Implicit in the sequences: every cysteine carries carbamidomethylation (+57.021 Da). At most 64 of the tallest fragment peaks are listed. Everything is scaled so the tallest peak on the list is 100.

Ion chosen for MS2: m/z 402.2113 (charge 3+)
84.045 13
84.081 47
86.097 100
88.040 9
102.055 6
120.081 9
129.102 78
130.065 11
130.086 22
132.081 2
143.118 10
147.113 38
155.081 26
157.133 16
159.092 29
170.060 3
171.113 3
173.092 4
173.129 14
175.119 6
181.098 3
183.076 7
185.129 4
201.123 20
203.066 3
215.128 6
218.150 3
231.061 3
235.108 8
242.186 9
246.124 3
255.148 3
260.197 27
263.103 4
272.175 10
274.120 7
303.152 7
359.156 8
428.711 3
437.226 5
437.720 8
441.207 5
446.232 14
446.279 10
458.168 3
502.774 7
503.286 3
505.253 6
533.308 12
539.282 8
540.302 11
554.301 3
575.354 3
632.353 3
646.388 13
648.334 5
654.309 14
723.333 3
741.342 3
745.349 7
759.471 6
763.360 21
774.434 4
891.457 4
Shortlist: {"EALKDDSWLK": "almost certain"}
PTMs: none; Chemical formula: C54H85N13O18; Monoisotopic mass: 1203.6136 Da; Error: -1.2 ppm; From protein: Malate dehydrogenase, cytoplasmic (MDH1, P40925); Position in protein: 211-220; Protein's organism: Homo sapiens; Measured neutral mass: 1203.612 Da; Order taken from the database: E1-A2
Fragment assignments:
imm(L/I)	86.097
y1-H2O	129.102
imm(K-NH3)	84.081
y1	147.113
imm(W)	159.092
y2	260.197
y1-NH3	130.086
y6	763.360
AL-CO internal	157.133
b6-H2O	654.309
y7(2+)	446.232
imm(E-H2O)	84.045
y4	533.308
y3	446.279
y2-H2O	242.186
imm(D)	88.040
b5-H2O	539.282
KDD internal	359.156
y7-NH3(2+)	437.720
y6-H2O	745.349
b2-H2O	183.076
SW internal	274.120
y8(2+)	502.774
y3-NH3(2+)	215.128
a1	102.055
y5	648.334
y7-H2O(2+)	437.226
a2	173.092
AL internal	185.129
y7	891.457
DD internal	231.061
b7-H2O	741.342
SW-CO internal	246.124
DS internal	203.066

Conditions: The sample was prepared from Homo sapiens. Precursor fragmentation: HCD.